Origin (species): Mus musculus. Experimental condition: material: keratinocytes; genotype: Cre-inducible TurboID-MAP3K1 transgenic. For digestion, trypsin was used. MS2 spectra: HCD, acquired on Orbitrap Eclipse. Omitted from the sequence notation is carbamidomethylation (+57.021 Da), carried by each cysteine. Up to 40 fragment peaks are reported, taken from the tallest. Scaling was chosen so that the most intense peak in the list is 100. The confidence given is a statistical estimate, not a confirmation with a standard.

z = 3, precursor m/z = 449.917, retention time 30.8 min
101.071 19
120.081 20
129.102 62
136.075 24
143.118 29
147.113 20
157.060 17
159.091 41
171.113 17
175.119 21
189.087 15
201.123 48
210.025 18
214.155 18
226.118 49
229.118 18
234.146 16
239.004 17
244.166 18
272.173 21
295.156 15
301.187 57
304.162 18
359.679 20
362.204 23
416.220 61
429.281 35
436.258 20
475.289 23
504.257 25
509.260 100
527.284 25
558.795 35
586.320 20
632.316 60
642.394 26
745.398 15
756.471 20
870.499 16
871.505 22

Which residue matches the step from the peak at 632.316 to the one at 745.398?
Delta = 113.082; match: leucine or isoleucine (L/I) (residue mass 113.084).

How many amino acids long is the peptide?
The peptide is 13 residues long.

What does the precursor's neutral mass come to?
The neutral mass is 1346.729 Da, from (m/z − 1.00728) × 3.

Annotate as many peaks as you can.
147.113 (y1 +K) | 234.146 (y2 +S) | 362.204 (y4 +GA) | 475.289 (y5 +L) | 504.257 (b4) | 632.316 (b6 +AG) | 745.398 (b7 +L) | 129.102 (y1-H2O) | 586.320 (y6-NH3) | 101.071 (imm. Q) | 136.075 (imm. Y)

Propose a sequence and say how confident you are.
RSPYAGLQLGASK, probability 99%

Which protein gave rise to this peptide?
Tripartite motif-containing protein 29 (Trim29, Q8R2Q0), residues 103 to 115.

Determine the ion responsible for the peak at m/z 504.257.
The peak at m/z 504.257 is assigned to b4, which represents the first 4 residues (RSPY), charge 1+.

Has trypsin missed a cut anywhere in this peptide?
1, on the C-terminal side of R1.

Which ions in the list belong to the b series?
b4, b6 and b7.